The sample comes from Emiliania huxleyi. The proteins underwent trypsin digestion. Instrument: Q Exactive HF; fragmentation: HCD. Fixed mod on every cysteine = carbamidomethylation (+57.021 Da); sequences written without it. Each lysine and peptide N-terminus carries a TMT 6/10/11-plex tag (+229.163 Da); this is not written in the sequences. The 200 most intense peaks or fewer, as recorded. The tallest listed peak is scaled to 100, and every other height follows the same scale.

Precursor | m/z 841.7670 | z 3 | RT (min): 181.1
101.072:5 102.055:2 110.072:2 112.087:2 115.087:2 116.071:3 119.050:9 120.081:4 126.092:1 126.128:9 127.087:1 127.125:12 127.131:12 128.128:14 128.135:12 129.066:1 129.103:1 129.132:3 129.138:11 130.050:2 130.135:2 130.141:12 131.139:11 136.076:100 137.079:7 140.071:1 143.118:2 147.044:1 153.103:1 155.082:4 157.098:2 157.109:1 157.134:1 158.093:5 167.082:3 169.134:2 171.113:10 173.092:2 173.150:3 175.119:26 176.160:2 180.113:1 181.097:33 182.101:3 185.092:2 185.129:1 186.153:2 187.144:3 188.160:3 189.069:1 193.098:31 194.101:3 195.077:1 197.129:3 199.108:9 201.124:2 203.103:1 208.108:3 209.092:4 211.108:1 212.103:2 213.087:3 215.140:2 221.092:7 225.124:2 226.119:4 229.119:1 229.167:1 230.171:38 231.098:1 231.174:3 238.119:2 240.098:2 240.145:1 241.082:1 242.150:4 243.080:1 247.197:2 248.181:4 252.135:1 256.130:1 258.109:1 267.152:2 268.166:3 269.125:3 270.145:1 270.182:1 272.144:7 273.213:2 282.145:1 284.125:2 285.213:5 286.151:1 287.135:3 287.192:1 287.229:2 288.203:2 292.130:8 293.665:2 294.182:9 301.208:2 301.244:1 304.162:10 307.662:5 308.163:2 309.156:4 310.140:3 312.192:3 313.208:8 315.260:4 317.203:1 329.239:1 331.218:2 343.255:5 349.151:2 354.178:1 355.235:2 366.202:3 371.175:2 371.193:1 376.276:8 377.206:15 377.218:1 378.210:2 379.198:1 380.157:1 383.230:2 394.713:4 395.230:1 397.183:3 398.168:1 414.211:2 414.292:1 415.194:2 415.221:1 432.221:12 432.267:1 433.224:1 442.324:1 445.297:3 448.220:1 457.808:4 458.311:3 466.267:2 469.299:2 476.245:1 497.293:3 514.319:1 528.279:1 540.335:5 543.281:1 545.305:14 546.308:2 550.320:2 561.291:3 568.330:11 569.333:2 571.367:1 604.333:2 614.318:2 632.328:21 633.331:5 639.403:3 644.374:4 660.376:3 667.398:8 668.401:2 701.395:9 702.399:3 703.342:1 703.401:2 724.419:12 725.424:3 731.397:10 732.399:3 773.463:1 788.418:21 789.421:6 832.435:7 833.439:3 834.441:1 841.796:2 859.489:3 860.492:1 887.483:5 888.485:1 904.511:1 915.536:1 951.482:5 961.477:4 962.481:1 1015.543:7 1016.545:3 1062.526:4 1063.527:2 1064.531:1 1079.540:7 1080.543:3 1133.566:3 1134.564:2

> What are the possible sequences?
M(ox)PSAVGYQPTLATEMGVLQER
Chance of being right: 99%

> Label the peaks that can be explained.
101.07 is immonium Q, 102.06 is immonium E, 112.09 is immonium R-NH3, 126.13 is tag reporter, 127.13 is tag reporter, 127.13 is tag reporter, 128.13 is tag reporter, 128.14 is tag reporter, 129.10 is int. VG-CO, 129.13 is tag reporter, 129.14 is tag reporter, 130.14 is tag reporter, 130.14 is tag reporter, 131.14 is tag reporter, 136.08 is immonium Y, 137.08 is immonium Y 13C, 143.12 is int. AV-CO, 155.08 is int. AT-H2O, 157.10 is int. VG, 157.11 is y1-H2O, 157.13 is int. LA-CO, 158.09 is y1-NH3, 167.08 is int. PS-H2O, 171.11 is int. AV, 173.09 is int. AT, 175.12 is y1, 181.10 is int. PT-H2O, 182.10 is int. PT-H2O 13C, 185.09 is int. PS, 185.13 is int. LA, 187.14 is int. TL-CO, 189.07 is int. MG, 193.10 is int. GY-CO, 194.10 is int. GY-CO 13C, 197.13 is int. TL-H2O, 199.11 is int. PT, 203.10 is int. TE-CO, 213.09 is int. TE-H2O, 215.14 is int. TL, 221.09 is int. GY, 226.12 is int. QP, 230.17 is cleaved tag, 231.10 is int. TE, 231.17 is cleaved tag 13C, 238.12 is int. PSA-H2O, 240.10 is int. QE-H2O, 242.15 is int. LQ, 256.13 is int. PSA, 258.11 is int. QE, 270.18 is int. GVL, 286.15 is y2-H2O, 287.14 is y2-NH3, 292.13 is int. YQ, 294.18 is int. PTL-H2O, 304.16 is y2, 312.19 is int. PTL, 349.15 is int. GYQ, 371.19 is int. LQE, 377.21 is b1, 378.21 is b1 13C, 383.23 is int. PTLA, 414.21 is y3-H2O, 415.19 is y3-NH3, 415.22 is int. LATE, 432.22 is y3, 433.22 is y3 13C, 448.22 is int. VGYQ, 497.29 is b3-CH4SO, 528.28 is y4-NH3, 543.28 is b3-H2O, 545.31 is y4, 546.31 is y4 13C, 561.29 is b3, 568.33 is b4-CH4SO, 569.33 is b4-CH4SO 13C, 604.33 is a4, 614.32 is b4-H2O, 632.33 is b4, 633.33 is b4 13C, 644.37 is y5, 667.40 is b5-CH4SO, 668.40 is b5-CH4SO 13C, 701.40 is y6, 702.40 is y6 13C, 703.40 is a5, 724.42 is b6-CH4SO, 725.42 is b6-CH4SO 13C, 731.40 is b5, 732.40 is b5 13C, 788.42 is b6, 789.42 is b6 13C, 832.44 is y7, 833.44 is y7 13C, 834.44 is y7 13C2, 887.48 is b7-CH4SO, 888.49 is b7-CH4SO 13C, 951.48 is b7, 961.48 is y8, 962.48 is y8 13C, 1015.54 is b8-CH4SO, 1016.55 is b8-CH4SO 13C, 1062.53 is y9, 1063.53 is y9 13C, 1064.53 is y9 13C2, 1079.54 is b8, 1080.54 is b8 13C, 1133.57 is y10, 1134.56 is y10 13C